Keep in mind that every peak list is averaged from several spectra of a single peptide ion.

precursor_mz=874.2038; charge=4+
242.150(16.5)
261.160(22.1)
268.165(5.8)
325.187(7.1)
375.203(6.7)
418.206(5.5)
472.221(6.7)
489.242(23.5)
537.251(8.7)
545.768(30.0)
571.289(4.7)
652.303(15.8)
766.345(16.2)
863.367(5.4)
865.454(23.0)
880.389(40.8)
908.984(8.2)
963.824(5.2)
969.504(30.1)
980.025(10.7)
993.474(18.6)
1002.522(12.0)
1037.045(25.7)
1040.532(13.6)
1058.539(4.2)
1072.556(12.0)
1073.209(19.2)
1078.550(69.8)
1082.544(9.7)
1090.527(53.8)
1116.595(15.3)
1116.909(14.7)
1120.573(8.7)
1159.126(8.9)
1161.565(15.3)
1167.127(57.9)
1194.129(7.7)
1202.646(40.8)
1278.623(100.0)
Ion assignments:
  418.21 y3 +NER
  652.30 y5 +YA
  766.35 y6 +N
  880.39 y7 +N
  993.47 y8 +L
  1090.53 y9 +P
  545.77 y9++
  1161.57 y10 +A
  969.50 y26+++
  1040.53 y28+++ +NV
  1078.55 y29+++ +N
  261.16 b2 +FL
  375.20 b3 +N
  489.24 b4 +N
  1167.13 b21++
  1202.65 b22++ +A
  1002.52 b27+++
  863.37 y7-NH3
  537.25 y9-NH3++
  472.22 b4-NH3
  571.29 b5-NH3
  1194.13 b22-NH3++
  242.15 int(ALG)
  325.19 int(PLN)
Call: FLNNVAQALGRPLRLEPQAEDAPLNNYANER - 90%
Mods: none; Formula: C152H241N47O48; Theoretical neutral mass: 3492.7862 Da; Explained intensity: 66%; Bonds covered: 12 of 30; Protein match: Uncharacterized protein YkgG (ykgG, P77433); Protein positions: 7-37; Taxon: Escherichia coli

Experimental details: The sample material stems from Escherichia coli. Fragmentation used: HCD.